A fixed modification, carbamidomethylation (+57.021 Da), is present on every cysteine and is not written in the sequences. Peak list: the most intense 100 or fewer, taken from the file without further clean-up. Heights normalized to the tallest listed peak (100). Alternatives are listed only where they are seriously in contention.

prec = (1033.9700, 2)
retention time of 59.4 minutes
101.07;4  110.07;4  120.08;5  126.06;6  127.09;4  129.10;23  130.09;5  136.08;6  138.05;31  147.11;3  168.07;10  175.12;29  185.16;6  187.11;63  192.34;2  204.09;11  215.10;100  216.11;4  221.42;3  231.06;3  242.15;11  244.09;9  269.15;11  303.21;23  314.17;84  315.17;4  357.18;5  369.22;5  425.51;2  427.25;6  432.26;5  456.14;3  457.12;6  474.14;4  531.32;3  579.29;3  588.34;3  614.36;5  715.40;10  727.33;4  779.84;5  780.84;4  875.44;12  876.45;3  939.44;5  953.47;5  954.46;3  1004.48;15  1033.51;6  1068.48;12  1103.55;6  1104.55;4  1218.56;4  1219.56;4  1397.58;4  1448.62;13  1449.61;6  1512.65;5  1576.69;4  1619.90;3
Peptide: DVVIQDDDVECTM(ox)VEKR
Confidence in the match: 99%
Lower-ranked matches: none in contention
Molecular formula: C83H139N23O34S2; Calculated mass: 2065.9296 Da; Neutral mass: 2065.925 Da
Labelled peaks: y1 at 175.12, y2 at 303.21, y3 at 432.26, y4 at 531.32, y7 at 939.44, y8 at 1068.48, b2 at 215.10, b3 at 314.17, b4 at 427.25, y5-CH4SO at 614.36, y7-CH4SO at 875.44, y8-CH4SO at 1004.48, y9-CH4SO at 1103.55, y12-CH4SO at 1448.62, y13-CH4SO at 1576.69, a2 at 187.11, int. DD at 231.06, int. IQ at 242.15, int. QD at 244.09, int. IQD at 357.18, int. QDDD at 474.14, immonium Q at 101.07, b2+i at 216.11, b3+i at 315.17, y9-CH4SO+i at 1104.55

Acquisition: Source species: Homo sapiens. Recorded for this sample: material: primary fibroblasts; treatment: untreated control; extract: cytoplasmic fraction; method: LC-MS/MS data-dependent, Q Exactive, label-free. The protease here was trypsin. Fragment ions were generated by HCD.